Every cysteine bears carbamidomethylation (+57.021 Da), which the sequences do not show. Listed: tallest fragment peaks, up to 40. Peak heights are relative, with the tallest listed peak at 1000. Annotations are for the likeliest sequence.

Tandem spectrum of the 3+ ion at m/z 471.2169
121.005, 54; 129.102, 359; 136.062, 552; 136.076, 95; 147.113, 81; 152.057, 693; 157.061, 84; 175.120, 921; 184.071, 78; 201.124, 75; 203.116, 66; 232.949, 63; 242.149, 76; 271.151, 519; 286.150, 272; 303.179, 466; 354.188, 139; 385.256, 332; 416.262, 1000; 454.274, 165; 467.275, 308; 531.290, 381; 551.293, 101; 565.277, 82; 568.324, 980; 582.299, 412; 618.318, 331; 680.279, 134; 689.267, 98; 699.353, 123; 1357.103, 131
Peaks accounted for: 175.120 y(1) | 303.179 y(2) | 416.262 y(3) | 531.290 y(4) | 618.318 y(5) | 271.151 b(2) | 680.279 b(5) | 286.150 y(2)-NH3 | 354.188 b(3)-H3PO4 | 467.275 b(4)-H3PO4 | 582.299 b(5)-H3PO4 | 242.149 internal-LQ
First choice: NRT(ph)LDNSDLQR (confidence 99%)
Formula: C52H91N20O24P | Monoisotopic mass: 1410.6253 Da | Mass error: +2.5 ppm | Species: Mus musculus | Measured neutral mass: 1410.629 Da | Residues whose order the peaks leave open: N1-R2, T3-D5

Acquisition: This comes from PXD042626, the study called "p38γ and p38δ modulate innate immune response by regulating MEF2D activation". Sample from Mus musculus. The study asks which substrates the alternative p38 kinases p38γ and p38δ phosphorylate in LPS-stimulated macrophages, using mice expressing kinase-inactive p38γ and lacking p38δ (KIKO), double knockout mice and wild type. Peritoneal macrophages, unstimulated or LPS-stimulated, were compared by phosphoproteomics in triplicate. Digestion protease: trypsin. The data come from Q Exactive HF.